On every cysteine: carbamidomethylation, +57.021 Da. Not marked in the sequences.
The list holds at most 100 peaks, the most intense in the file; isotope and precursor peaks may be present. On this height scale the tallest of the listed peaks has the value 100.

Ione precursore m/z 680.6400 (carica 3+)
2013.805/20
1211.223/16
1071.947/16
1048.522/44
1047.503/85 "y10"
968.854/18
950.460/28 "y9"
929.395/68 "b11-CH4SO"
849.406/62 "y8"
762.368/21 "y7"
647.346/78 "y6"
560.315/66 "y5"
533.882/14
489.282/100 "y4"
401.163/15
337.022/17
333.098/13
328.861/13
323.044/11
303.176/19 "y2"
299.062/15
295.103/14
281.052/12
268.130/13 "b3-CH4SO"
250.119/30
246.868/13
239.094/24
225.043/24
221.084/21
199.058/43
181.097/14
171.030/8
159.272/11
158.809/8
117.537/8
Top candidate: SPM(ox)GTASGSNSPTSDSASVQR
Estimated probability: 0.90
Mods: oxidation on M3 | Formula: C78H130N26O36S | Calculated monoisotopic mass: 2038.8862 Da | Error: +5.9 ppm | Explained intensity: 55% | Measured neutral mass: 2038.898 Da | Residues whose order the peaks leave open: S1-S11, S18-V19, Q20-R21

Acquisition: Sample organism: Homo sapiens. Fragmented using HCD.